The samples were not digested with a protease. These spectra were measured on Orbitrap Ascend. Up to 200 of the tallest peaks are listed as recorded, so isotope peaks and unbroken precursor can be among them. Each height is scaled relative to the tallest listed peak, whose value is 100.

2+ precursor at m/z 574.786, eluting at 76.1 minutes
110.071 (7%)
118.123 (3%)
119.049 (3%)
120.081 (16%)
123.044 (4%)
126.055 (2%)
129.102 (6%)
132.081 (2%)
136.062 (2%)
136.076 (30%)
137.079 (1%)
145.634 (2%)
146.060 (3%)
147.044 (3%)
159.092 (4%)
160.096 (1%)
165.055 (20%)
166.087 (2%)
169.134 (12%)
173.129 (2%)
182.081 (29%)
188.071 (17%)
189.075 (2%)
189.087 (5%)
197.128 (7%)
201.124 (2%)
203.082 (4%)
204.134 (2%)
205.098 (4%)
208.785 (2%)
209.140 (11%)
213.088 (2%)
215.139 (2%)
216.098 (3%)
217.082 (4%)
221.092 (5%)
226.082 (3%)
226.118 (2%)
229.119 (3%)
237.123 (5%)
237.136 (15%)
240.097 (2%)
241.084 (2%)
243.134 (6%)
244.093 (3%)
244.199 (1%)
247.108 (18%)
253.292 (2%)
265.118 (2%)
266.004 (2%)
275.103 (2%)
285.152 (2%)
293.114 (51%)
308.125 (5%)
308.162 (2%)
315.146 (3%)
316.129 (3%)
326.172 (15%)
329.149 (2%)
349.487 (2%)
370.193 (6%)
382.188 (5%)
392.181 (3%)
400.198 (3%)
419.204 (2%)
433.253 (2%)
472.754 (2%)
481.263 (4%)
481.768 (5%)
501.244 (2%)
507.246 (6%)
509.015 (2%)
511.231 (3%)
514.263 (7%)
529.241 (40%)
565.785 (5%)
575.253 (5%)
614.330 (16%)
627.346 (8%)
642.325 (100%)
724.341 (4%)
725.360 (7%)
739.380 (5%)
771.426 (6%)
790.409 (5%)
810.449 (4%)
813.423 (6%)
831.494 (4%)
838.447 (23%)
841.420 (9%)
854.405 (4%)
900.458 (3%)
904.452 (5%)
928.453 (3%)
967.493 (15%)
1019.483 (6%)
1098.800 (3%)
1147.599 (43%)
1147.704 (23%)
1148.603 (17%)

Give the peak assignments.
182.081 = y1; 507.246 = y4; 237.136 = b2; 400.198 = b3; 529.241 = b4; 642.325 = b5; 739.380 = b6; 370.193 = b6++; 838.447 = b7; 967.493 = b8; 293.114 = y2-H2O; 392.181 = y3-H2O; 382.188 = b3-H2O; 511.231 = b4-H2O; 209.140 = a2; 501.244 = a4; 614.330 = a5; 810.449 = a7; 565.785 = prec-H2O++; 169.134 = internal PV-CO; 197.128 = internal PV; 201.124 = internal VE-CO; 215.139 = internal EI-CO; 229.119 = internal VE; 243.134 = internal EI; 308.162 = internal PVE-H2O; 326.172 = internal PVE; 110.071 = imm(H); 136.076 = imm(Y); 137.079 = imm(Y) iso1

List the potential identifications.
HVYEIPVEY
Certainty: 0.99
Could also be: n/a

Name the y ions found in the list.
y1 and y4.

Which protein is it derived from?
Pyroglutamyl-peptidase 1 (PGPEP1, Q9NXJ5), residues 43 to 51.

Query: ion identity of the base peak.
The m/z 642.325 peak is b5, meaning the first 5 residues (HVYEI), charge 1+.

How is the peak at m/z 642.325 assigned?
The ion b5 gives the peak at m/z 642.325; it corresponds to the first 5 residues (HVYEI), charge 1+.